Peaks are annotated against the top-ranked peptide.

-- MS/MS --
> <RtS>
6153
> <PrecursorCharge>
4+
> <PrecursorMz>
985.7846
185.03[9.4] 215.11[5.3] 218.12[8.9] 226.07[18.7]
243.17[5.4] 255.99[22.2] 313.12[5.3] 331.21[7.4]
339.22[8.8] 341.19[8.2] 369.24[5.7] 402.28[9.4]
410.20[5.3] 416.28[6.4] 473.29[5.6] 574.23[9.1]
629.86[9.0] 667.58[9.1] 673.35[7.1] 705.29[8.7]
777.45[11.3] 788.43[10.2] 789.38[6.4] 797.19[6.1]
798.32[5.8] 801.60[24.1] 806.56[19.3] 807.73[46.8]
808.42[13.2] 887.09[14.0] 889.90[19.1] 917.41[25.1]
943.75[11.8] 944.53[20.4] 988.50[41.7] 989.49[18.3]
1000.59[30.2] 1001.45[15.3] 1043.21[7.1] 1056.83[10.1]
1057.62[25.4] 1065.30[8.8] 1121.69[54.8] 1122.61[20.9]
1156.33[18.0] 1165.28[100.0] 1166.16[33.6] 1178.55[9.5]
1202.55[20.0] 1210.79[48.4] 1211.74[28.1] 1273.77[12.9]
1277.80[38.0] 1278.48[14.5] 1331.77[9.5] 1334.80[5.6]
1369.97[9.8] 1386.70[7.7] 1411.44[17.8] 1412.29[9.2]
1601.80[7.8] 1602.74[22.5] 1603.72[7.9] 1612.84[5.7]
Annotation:
- y2 +AK, 218.12
- y3 +L, 331.21
- y4 +A, 402.28
- y5 +A, 473.29
- y6 +T, 574.23
- y7 +V, 673.35
- y8 +D, 788.43
- y9 +E, 917.41
- y10 +A, 988.50
- y12 +TL, 1202.55
- y13 +A, 1273.77
- y14 +L, 1386.70
- y16²⁺ +PQ, 806.56
- b18²⁺, 887.09
- b19²⁺ +N, 943.75
- b19³⁺, 629.86
- b20²⁺ +L, 1000.59
- b20³⁺, 667.58
- b21²⁺ +L, 1056.83
- b21³⁺, 705.29
- b22²⁺ +E, 1121.69
- b23²⁺ +S, 1165.28
- b25²⁺ +PQ, 1277.80
- b26³⁺ +L, 889.90
- b27²⁺ +A, 1369.97
- y3-H2O, 313.12
- b3-H2O, 255.99
- b23-H2O²⁺, 1156.33
- y8 iso1, 789.38
- y10 iso1, 989.49
Leading candidate: SSVASPRRLSNVSSSGSINLLESPQLATLAEDVTAALAK
P(correct): 0.90
Mods: none | Formula: C167H287N49O60 | Theoretical neutral mass: 3939.0913 Da | Protein match: Microtubule-associated protein 2 (Map2, P20357) | Taxon: Mus musculus | Order not fixed by the main ion series: S1-I18, P24-Q25, T28-L29, A38-K39

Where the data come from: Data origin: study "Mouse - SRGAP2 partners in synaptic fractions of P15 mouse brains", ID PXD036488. The sample was sourced from Mus musculus. Experimental condition: strain: Swiss; material: brain synaptic membrane fraction; time: postnatal day 15; extract: co-immunoprecipitation, on-bead tryptic digest. The protein sample was treated with trypsin for digestion. Run on Orbitrap Fusion, fragmented with HCD. Fragment masses are of low resolution, good to about 0.5 m/z.